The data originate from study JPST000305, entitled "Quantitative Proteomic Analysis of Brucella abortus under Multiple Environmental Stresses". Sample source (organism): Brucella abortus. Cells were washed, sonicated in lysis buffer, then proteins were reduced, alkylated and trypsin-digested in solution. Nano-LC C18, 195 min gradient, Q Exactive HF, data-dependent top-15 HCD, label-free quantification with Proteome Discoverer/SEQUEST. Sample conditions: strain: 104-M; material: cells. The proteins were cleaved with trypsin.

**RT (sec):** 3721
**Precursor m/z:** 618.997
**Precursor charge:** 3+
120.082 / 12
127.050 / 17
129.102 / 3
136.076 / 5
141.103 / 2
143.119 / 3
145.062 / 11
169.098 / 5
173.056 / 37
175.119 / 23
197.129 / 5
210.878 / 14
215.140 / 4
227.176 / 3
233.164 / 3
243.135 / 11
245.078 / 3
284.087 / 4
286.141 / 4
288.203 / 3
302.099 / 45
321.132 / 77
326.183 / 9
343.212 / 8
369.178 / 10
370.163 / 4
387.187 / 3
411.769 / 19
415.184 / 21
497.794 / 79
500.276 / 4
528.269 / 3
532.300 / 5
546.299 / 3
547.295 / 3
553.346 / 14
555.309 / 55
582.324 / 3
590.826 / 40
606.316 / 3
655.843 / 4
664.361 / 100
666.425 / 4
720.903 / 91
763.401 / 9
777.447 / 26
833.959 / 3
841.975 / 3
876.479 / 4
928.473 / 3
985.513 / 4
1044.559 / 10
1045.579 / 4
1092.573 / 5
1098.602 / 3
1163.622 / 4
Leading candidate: GDELLFAN(+0.98)GDRLPLPAR (prob. 99%)
Chemical formula: C82H131N23O26; Matched intensity: 77%; Bonds covered: 12 of 16; Protein: Sugar ABC transporter, ATP-binding protein (BruAb1_0233, Q57FE4); Residues: 248-264; Species: Brucella abortus; Order not fixed by the main ion series: G1-D2, G9-D10, P13-L14, P15-A16
Peak annotations:
immonium F	120.082
int PA-CO	141.103
a2	145.062
int PA	169.098
b2	173.056
y1	175.119
int EL-CO	215.140
int LL	227.176
int EL	243.135
int DE	245.078
b3-H2O	284.087
b3	302.099
y3-NH3	326.183
y3	343.212
a4	387.187
y7++	411.769
b4	415.184
y9++	497.794
a5	500.276
b5	528.269
y10-H2O++	546.299
y5	553.346
y10++	555.309
y11++	590.826
y12-NH3++	655.843
y12++	664.361
y6	666.425
y13++	720.903
y14++	777.447
y15++	841.975
y10-NH3	1092.573
y11-NH3	1163.622